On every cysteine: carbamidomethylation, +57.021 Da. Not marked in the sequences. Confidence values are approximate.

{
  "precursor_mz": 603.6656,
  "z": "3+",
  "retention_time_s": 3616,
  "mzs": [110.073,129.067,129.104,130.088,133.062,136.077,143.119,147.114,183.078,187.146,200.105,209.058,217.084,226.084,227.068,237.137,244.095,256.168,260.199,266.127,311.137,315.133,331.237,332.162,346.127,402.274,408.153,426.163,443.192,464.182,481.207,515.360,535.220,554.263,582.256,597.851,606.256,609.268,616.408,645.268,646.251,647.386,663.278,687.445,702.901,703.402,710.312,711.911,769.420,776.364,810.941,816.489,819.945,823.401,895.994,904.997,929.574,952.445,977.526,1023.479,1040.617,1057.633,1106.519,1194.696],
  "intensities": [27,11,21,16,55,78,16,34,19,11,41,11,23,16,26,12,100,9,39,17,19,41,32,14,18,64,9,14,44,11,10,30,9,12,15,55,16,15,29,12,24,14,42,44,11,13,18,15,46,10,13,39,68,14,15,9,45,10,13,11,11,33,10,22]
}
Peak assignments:
* 147.114 = y1 +K
* 260.199 = y2 +L
* 331.237 = y3 +A
* 402.274 = y4 +A
* 515.360 = y5 +I
* 616.408 = y6 +T
* 687.445 = y7 +A
* 816.489 = y8 +E
* 929.574 = y9 +L
* 1057.633 = y10 +Q
* 1194.696 = y11 +H
* 597.851 = y11^2+
* 647.386 = y12^2+ +V
* 711.911 = y13^2+ +E
* 769.420 = y14^2+ +D
* 819.945 = y15^2+ +T
* 129.104 = y1-H2O
* 130.088 = y1-NH3
* 1040.617 = y10-NH3
* 702.901 = y13-H2O^2+
* 810.941 = y15-H2O^2+
* 143.119 = a2
* 904.997 = prec^2+
* 217.084 = int(TD)
* 237.137 = int(VH)
* 256.168 = int(IAA)
* 266.127 = int(HQ)
* 346.127 = int(TDE)
* 481.207 = int(DEVH)
* 110.073 = imm(H)
* 703.402 = y13-H2O^2+ 13C
ID: GLTDEVHQLEATIAALK
Certainty: 99%
Formula: C79H133N21O27; Theoretical neutral mass: 1807.9680 Da; Intensity explained: 52%; Bond coverage: 15 of 16; Organism: Homo sapiens; Precursor neutral mass: 1807.975 Da

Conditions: Organism: Homo sapiens. These are HCD spectra.